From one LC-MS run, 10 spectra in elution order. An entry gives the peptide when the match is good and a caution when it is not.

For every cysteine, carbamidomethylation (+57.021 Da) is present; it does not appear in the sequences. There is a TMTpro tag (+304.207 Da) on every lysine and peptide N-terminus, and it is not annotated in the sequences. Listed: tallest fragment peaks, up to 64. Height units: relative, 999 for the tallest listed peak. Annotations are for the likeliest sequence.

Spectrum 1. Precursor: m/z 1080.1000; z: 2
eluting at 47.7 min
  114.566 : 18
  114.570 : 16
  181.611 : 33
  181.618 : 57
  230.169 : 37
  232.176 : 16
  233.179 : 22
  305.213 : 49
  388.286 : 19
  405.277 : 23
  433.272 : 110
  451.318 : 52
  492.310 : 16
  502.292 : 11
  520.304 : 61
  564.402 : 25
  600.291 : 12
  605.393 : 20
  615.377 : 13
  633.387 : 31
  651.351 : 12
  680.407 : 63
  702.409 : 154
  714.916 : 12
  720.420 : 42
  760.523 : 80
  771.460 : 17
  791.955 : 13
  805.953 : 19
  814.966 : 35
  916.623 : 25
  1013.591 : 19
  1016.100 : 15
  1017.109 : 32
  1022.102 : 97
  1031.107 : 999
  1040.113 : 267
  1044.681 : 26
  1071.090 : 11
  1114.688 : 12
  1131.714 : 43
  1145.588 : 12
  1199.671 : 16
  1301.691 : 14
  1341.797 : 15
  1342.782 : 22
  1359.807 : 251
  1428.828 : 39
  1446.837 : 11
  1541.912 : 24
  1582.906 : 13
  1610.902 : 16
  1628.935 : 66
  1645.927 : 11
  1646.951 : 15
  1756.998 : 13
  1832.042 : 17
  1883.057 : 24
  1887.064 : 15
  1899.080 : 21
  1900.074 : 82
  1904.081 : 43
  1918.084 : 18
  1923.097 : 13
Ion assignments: 451.318 y1+, 564.402 y2+, 760.523 y4+, 916.623 y5+, 1044.681 y6+, 1131.714 y7+, 1359.807 y9+, 680.407 y9++, 433.272 b1+, 520.304 b2+, 633.387 b3+, 1114.688 y7-NH3+, 1341.797 y9-H2O+, 1342.782 y9-NH3+, 1428.828 y10-H3PO4+, 714.916 y10-H3PO4++, 1541.912 y11-H3PO4+, 771.460 y11-H3PO4++, 1628.935 y12-H3PO4+, 502.292 b2-H2O+, 615.377 b3-H2O+, 702.409 b4-H3PO4+, 1145.588 b8-H3PO4+, 1301.691 b9-H3PO4+, 651.351 b9-H3PO4++, 1610.902 b12-H3PO4+, 805.953 b12-H3PO4++, 405.277 a1+, 492.310 a2+, 605.393 a3+, 1031.107 prec-H3PO4++, 1071.090 prec-H2O++, 600.291 int. PMSQR, 305.213 cleaved tag
Proposed sequence: QSLS(ph)PMSQRPVLK
Confidence: high
Calculated monoisotopic mass: 2158.1831 Da | Precursor error: +1.1 ppm | Share of listed intensity explained: 69% | Bonds covered: 10 of 12 | Protein: Protein diaphanous homolog 3 (DIAPH3, Q9NSV4) | Order not shown by the fragments: P5-M6, P10-V11

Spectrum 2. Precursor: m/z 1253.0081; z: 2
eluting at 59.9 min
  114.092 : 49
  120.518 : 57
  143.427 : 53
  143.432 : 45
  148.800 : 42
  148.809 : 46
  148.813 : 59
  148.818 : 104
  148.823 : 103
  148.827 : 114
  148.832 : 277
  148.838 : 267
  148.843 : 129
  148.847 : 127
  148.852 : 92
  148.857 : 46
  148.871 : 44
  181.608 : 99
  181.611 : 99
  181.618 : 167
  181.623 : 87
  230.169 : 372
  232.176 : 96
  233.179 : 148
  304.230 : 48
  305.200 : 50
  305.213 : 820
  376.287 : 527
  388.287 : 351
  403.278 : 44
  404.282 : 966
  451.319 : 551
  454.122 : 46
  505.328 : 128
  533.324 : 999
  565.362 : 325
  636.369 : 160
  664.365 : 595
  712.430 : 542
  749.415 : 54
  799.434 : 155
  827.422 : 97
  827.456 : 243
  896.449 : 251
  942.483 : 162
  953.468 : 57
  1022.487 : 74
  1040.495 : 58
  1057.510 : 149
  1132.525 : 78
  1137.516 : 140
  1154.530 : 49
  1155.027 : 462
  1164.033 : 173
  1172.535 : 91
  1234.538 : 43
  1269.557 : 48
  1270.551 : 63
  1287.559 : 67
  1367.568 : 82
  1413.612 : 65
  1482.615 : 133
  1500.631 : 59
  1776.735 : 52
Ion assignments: 451.319 y1+, 565.362 y2+, 712.430 y3+, 827.456 y4+, 942.483 y5+, 1057.510 y6+, 1172.535 y7+, 1287.559 y8+, 404.282 b1+, 533.324 b2+, 664.365 b3+, 827.422 b4+, 1154.530 y7-H2O+, 1269.557 y8-H2O+, 1413.612 y10-H3PO4+, 896.449 b5-H3PO4+, 953.468 b6-H3PO4+, 376.287 a1+, 505.328 a2+, 636.369 a3+, 799.434 a4+, 305.213 cleaved tag, 1270.551 y8-H2O+ M+1
Proposed sequence: VEMYS(ph)GS(ph)DDDDDFNK
Confidence: high
Calculated monoisotopic mass: 2503.9989 Da | Precursor error: +1.1 ppm | Share of listed intensity explained: 60% | Bonds covered: 12 of 14 | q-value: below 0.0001 | Protein: Eukaryotic translation initiation factor 5B (EIF5B, O60841) | Order not shown by the fragments: S5-S7

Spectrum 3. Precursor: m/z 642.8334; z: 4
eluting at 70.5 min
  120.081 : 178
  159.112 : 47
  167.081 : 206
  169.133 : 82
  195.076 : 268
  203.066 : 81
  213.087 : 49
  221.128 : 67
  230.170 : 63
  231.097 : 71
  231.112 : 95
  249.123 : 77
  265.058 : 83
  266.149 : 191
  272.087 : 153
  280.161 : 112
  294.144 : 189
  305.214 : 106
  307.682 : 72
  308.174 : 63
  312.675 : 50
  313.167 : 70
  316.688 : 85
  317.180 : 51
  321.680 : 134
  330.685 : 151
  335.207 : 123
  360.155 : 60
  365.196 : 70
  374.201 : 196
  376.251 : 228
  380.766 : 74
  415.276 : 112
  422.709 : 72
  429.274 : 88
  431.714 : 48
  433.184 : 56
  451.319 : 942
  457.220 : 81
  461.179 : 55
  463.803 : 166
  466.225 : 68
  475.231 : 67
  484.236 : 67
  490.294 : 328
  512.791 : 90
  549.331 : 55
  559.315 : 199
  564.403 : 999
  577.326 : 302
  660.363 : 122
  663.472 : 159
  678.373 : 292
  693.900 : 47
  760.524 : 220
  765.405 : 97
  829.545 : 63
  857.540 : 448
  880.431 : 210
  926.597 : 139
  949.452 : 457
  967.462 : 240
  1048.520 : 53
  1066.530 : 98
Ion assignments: 451.319 y1+, 564.403 y2+, 663.472 y3+, 760.524 y4+, 380.766 y4++, 512.791 y6++, 376.251 b1+, 490.294 b2+, 577.326 b3+, 678.373 b4+, 765.405 b5+, 880.431 b6+, 967.462 b7+, 1066.530 b8+, 829.545 y5-H3PO4+, 415.276 y5-H3PO4++, 926.597 y6-H3PO4+, 463.803 y6-H3PO4++, 559.315 b3-H2O+, 660.363 b4-H2O+, 949.452 b7-H2O+, 1048.520 b8-H2O+, 549.331 a3+, 203.066 int. SD, 213.087 int. TE-H2O, 221.128 int. FT-CO, 231.097 int. TE, 231.112 int. FT-H2O, 249.123 int. FT, 265.058 int. PS(ph), 461.179 int. PS(ph)PV, 120.081 Imm-F, 305.214 cleaved tag
Proposed sequence: ANSTSDSVFTETPS(ph)PVLK
Confidence: high
Calculated monoisotopic mass: 2567.3017 Da | Precursor error: +1.1 ppm | Share of listed intensity explained: 65% | Bonds covered: 13 of 17 | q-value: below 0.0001 | Protein: Cdc42 effector protein 3 (CDC42EP3, Q9UKI2) | Order not shown by the fragments: F9-T12, P13-S14

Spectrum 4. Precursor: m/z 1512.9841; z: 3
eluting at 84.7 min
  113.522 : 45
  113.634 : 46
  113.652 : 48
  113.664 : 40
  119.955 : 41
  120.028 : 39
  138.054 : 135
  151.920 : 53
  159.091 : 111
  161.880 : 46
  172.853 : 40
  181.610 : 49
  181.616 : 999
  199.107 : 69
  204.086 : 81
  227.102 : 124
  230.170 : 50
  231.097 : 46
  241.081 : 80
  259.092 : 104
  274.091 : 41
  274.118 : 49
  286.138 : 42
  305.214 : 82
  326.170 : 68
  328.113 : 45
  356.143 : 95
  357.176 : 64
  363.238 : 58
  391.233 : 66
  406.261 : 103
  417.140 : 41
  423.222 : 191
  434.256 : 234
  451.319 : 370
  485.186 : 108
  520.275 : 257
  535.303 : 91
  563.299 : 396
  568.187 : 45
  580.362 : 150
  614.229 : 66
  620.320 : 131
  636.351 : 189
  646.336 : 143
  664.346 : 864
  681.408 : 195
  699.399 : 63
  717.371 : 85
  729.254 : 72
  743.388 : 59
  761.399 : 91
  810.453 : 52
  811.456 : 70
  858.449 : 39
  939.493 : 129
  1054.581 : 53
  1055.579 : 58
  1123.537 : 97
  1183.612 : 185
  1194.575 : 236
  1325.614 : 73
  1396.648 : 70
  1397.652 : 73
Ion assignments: 451.319 y1+, 580.362 y2+, 681.408 y3+, 810.453 y4+, 939.493 y5+, 434.256 b1+, 563.299 b2+, 664.346 b3+, 761.399 b4+, 858.449 b5+, 1054.581 b7+, 1183.612 b8+, 1123.537 y7-H3PO4+, 1194.575 y8-H3PO4+, 1325.614 y9-H3PO4+, 1396.648 y10-H3PO4+, 646.336 b3-H2O+, 743.388 b4-H2O+, 406.261 a1+, 535.303 a2+, 636.351 a3+, 199.107 int. TP, 227.102 int. EP, 231.097 int. ET, 241.081 int. EE-H2O, 259.092 int. EE, 286.138 int. GLD, 326.170 int. PVE, 356.143 int. EPE, 357.176 int. DAGL, 391.233 int. PPPV, 417.140 int. DDW, 423.222 int. PPVE, 485.186 int. EPEE, 520.275 int. PPPVE, 614.229 int. PEEEE, 729.254 int. PEEEED, 159.091 Imm-W, 305.214 cleaved tag, 1055.579 b7+ M+1, 1397.652 y10-H3PO4+ M+1
Proposed sequence: EETPPPVEPEEEEDTEDAGLDDWEAMAS(ph)DEETEK
Confidence: fairly high
Calculated monoisotopic mass: 4535.9232 Da | Precursor error: +1.6 ppm | Share of listed intensity explained: 71% | Bonds covered: 12 of 33 | Protein: Eukaryotic translation initiation factor 5B (EIF5B, O60841) | Order not shown by the fragments: P6-V7, P9-D29

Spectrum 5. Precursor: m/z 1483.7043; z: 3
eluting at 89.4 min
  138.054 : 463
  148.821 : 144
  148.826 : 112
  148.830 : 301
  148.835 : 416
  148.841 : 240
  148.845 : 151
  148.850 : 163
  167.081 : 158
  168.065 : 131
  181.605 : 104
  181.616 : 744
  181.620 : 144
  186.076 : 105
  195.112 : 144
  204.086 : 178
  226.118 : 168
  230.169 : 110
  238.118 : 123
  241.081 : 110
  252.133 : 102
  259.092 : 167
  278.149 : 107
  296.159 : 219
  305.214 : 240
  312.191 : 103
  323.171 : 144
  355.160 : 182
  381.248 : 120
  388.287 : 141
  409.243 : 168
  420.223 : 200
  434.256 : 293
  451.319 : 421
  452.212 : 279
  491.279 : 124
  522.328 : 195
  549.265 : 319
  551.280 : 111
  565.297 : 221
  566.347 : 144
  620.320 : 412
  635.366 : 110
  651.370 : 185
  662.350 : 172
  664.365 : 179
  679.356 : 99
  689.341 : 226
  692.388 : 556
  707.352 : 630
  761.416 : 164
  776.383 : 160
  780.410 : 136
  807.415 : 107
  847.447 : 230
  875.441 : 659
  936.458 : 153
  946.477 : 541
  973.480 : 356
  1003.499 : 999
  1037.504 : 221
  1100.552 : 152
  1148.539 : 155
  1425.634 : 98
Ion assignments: 451.319 y1+, 566.347 y2+, 434.256 b1+, 491.279 b2+, 620.320 b3+, 707.352 b4+, 875.441 b6+, 946.477 b7+, 1003.499 b8+, 1100.552 b9+, 635.366 y3-H3PO4+, 692.388 y4-H3PO4+, 807.415 y5-H3PO4+, 936.458 y6-H3PO4+, 1037.504 y7-H3PO4+, 973.480 y15-H3PO4++, 689.341 b4-H2O+, 679.356 a4+, 847.447 a6+, 195.112 int. PP, 226.118 int. PQ, 241.081 int. EE-H2O, 252.133 int. GPP, 259.092 int. EE, 278.149 int. PPT-H2O, 296.159 int. PPT, 312.191 int. PTL, 323.171 int. PPQ, 355.160 int. PQE, 409.243 int. PPTL, 420.223 int. PPPQ, 452.212 int. PPQE, 522.328 int. PPTLL, 549.265 int. PPPQE, 551.280 int. PSAPPT, 565.297 int. PPQEL, 651.370 int. PPTLLE, 662.350 int. PPPQEL, 664.365 int. PPQELV, 305.214 cleaved tag
Proposed sequence: EGESPAAGPPPQELVEEEPSAPPTLLEEETEDGS(ph)DK
Confidence: fairly high
Calculated monoisotopic mass: 4448.0817 Da | Precursor error: +2.1 ppm | Share of listed intensity explained: 68% | Bonds covered: 10 of 35 | Protein: Proline-, glutamic acid- and leucine-rich protein 1 (PELP1, Q8IZL8) | Order not shown by the fragments: P5-A6, P10-S34

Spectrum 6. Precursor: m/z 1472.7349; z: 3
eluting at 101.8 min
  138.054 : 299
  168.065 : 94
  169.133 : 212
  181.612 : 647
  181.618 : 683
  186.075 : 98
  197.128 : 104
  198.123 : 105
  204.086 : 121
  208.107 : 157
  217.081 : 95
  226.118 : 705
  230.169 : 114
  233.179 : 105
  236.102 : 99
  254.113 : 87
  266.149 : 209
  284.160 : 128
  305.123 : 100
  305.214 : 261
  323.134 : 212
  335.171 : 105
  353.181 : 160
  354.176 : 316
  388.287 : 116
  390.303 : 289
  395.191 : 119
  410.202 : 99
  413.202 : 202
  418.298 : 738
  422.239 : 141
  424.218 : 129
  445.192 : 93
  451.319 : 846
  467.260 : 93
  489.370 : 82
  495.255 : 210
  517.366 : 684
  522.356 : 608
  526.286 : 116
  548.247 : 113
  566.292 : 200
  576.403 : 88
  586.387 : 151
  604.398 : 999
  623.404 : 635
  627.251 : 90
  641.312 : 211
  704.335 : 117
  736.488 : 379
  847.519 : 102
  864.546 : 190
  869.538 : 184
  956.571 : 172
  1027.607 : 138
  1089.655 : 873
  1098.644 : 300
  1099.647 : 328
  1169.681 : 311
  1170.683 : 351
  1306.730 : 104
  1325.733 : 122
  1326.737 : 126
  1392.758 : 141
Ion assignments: 451.319 y1+, 522.356 y2+, 623.404 y3+, 736.488 y4+, 864.546 y5+, 1089.655 y7+, 1392.758 y10+, 418.298 b1+, 517.366 b2+, 604.398 b3+, 869.538 b6+, 956.571 b7+, 1027.607 b8+, 1098.644 b9+, 1169.681 b10+, 847.519 y5-NH3+, 586.387 b3-H2O+, 1325.733 b12-H3PO4+, 390.303 a1+, 489.370 a2+, 576.403 a3+, 169.133 int. PV-CO, 197.128 int. PV, 198.123 int. PQ-CO, 217.081 int. SE, 226.118 int. PQ, 266.149 int. PPA, 284.160 int. VSP, 353.181 int. SPPA, 354.176 int. PQQ, 410.202 int. PSPQ, 413.202 int. PVSE, 422.239 int. PQPV, 424.218 int. PPASA, 445.192 int. SELD, 467.260 int. PQQL, 495.255 int. PPASAA, 526.286 int. PVSEL, 641.312 int. PVSELD, 305.214 cleaved tag, 1099.647 b9+ M+1, 1170.683 b10+ M+1, 1326.737 b12-H3PO4+ M+1
Proposed sequence: LVSPPASAAASS(ph)PSSS(ph)PSPQPVSELDLSSEPQQLTAK
Confidence: very low
Other possibilities: LVSPPASAAASS(ph)PSSSPS(ph)PQPVSELDLSSEPQQLTAK - very low; LVSPPASAAASSPSSS(ph)PS(ph)PQPVSELDLSSEPQQLTAK - very low; LVSPPASAAASS(ph)PSSSPSPQPVS(ph)ELDLSSEPQQLTAK - very low

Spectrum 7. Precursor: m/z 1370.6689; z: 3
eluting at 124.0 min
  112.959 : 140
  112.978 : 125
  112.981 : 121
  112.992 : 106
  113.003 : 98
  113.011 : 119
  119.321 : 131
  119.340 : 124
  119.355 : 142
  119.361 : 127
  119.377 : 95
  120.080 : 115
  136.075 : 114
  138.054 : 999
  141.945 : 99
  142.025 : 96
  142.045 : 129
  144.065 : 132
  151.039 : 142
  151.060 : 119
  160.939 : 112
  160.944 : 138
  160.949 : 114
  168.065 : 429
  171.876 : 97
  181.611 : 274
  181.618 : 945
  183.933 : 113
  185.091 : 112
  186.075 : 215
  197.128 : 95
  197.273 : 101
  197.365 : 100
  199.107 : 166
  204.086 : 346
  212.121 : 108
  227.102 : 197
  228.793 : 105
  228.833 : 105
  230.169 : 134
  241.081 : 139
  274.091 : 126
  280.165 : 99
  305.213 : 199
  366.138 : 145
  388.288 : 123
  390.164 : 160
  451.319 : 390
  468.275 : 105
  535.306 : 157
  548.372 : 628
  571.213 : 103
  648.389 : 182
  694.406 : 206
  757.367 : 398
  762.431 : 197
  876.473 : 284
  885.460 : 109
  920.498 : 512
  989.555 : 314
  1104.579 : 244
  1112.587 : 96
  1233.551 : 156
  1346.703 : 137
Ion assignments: 451.319 y1+, 694.406 y3+, 920.498 y5+, 1346.703 y9+, 535.306 b2+, 648.389 b3+, 762.431 b4+, 876.473 b5+, 989.555 b6+, 1104.579 b7+, 120.080 Imm-F, 305.213 cleaved tag
Proposed sequence: ETINNLDTS(ph)SSDFTILQEIEEPSLEPENEK
Confidence: very low
Other possibilities: ETINNLDT(ph)SSSDFTILQEIEEPSLEPENEK - very low; ETINNLDTSS(ph)SDFTILQEIEEPSLEPENEK - very low; ETINNLDTSSS(ph)DFTILQEIEEPSLEPENEK - very low
Protein: Scaffold attachment factor B1 (SAFB, Q15424)

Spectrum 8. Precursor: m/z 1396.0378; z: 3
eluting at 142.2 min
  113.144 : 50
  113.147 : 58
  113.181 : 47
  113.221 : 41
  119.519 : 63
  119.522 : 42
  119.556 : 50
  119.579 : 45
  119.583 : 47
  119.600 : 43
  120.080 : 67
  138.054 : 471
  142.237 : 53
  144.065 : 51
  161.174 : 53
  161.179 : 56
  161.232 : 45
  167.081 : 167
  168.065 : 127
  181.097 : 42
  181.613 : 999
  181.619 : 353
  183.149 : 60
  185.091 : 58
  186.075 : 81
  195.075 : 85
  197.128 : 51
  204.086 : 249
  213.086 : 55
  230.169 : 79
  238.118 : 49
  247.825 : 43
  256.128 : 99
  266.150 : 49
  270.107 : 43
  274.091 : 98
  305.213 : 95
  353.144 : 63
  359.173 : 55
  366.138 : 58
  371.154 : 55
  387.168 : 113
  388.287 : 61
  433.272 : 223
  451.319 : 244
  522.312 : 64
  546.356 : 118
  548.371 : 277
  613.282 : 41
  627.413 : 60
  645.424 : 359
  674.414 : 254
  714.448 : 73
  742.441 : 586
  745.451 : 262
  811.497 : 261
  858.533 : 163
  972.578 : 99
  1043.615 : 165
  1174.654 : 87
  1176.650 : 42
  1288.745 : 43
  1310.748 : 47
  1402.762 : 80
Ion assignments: 451.319 y1+, 548.371 y2+, 645.424 y3+, 433.272 b1+, 546.356 b2+, 674.414 b3+, 745.451 b4+, 858.533 b5+, 972.578 b6+, 1043.615 b7+, 1174.654 b8+, 1402.762 b10+, 627.413 y3-H2O+, 714.448 y4-H3PO4+, 811.497 y5-H3PO4+, 1310.748 y10-H3PO4+, 238.118 int. PSA-H2O, 256.128 int. PSA, 270.107 int. PDG, 371.154 int. PDGT, 387.168 int. PSAM, 613.282 int. PDGTLE, 120.080 Imm-F, 305.213 cleaved tag
Proposed sequence: QLQAINAMIDPDGTLEALNNM(ox)GFPSAMLPS(ph)PPK
Confidence: fairly high
Calculated monoisotopic mass: 4185.0847 Da | Precursor error: +1.6 ppm | Share of listed intensity explained: 41% | Bonds covered: 12 of 32 | Order not shown by the fragments: I9-D10, P11-S30

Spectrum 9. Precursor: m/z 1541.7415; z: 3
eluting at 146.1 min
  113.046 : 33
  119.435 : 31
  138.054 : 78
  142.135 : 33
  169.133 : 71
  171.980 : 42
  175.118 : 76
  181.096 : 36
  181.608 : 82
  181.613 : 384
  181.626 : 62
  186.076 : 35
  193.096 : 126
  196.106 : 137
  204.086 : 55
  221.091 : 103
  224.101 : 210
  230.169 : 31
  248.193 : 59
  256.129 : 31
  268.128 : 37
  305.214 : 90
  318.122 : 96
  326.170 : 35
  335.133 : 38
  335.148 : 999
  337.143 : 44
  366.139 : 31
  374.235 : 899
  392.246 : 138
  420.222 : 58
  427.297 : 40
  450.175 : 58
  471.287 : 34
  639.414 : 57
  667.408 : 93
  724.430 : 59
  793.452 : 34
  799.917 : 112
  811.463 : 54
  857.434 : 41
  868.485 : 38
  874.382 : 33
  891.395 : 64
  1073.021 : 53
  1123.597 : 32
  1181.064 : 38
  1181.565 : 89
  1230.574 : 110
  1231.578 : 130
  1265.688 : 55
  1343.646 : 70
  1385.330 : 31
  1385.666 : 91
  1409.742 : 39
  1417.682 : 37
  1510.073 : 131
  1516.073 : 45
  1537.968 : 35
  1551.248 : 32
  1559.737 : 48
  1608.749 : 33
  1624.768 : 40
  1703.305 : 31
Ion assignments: 175.118 y1+, 335.148 y2+, 450.175 y3+, 891.395 y7+, 1230.574 y10+, 799.917 y13++, 857.434 y14++, 318.122 y2-NH3+, 471.287 b2-H3PO4+, 667.408 b4-H3PO4+, 724.430 b5-H3PO4+, 811.463 b6-H3PO4+, 868.485 b7-H3PO4+, 1123.597 b10-H3PO4+, 256.129 int. PAS, 326.170 int. VEP, 305.214 cleaved tag, 1231.578 y10+ M+1
Proposed sequence: S(ph)PPVGSGPASGVEPTSFPVESEAVMEDVLRPLEQALEDCR
Confidence: fairly high
Calculated monoisotopic mass: 4622.1882 Da | Precursor error: +3.1 ppm | Share of listed intensity explained: 35% | Bonds covered: 7 of 39 | Protein: Steroid receptor RNA activator 1 (SRA1, Q9HD15) | Order not shown by the fragments: S1-E26, V28-R30, P31-E33, Q34-E37

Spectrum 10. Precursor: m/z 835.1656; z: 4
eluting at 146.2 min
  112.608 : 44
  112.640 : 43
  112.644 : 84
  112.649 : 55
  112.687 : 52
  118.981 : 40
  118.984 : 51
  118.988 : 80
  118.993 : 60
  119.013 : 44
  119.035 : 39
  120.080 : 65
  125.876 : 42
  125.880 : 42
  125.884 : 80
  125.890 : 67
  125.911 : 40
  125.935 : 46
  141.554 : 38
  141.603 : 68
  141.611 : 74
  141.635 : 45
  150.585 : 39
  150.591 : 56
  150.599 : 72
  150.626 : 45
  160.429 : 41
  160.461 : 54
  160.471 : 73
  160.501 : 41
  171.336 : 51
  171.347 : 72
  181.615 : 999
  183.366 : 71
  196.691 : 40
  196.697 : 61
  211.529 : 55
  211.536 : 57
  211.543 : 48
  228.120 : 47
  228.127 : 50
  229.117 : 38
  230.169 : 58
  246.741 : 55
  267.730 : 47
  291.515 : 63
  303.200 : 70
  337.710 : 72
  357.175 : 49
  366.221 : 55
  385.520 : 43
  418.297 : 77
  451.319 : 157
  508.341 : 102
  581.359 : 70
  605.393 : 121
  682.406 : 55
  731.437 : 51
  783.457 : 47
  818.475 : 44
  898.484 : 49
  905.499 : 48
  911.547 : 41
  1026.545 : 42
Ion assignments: 451.319 y1+, 508.341 y2+, 605.393 y3+, 303.200 y3++, 418.297 b1+, 581.359 b2+, 682.406 b3+, 783.457 b4+, 898.484 b5+, 1026.545 b6+, 337.710 y4-H3PO4++, 731.437 y5-H3PO4+, 366.221 y5-H3PO4++, 818.475 y6-H3PO4+, 905.499 y7-H3PO4+, 357.175 int. LQD, 120.080 Imm-F
Proposed sequence: LYTTDQSTFDILQDLEFSSGS(ph)PGK
Confidence: high
Calculated monoisotopic mass: 3336.6300 Da | Precursor error: +1.0 ppm | Share of listed intensity explained: 25% | Bonds covered: 9 of 23 | Protein: Glucocorticoid receptor (NR3C1, P04150) | Order not shown by the fragments: S7-S21

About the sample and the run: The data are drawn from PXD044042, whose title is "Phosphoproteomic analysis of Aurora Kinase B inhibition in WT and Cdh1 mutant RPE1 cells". The sample was prepared from Homo sapiens. Sample conditions: strain: RPE1; material: cells; tmt mix: wild type and Cdh1 mutant, barasertib and untreated. The digestion used trypsin. Peptides were fragmented with HCD and the spectra were recorded on Orbitrap Eclipse.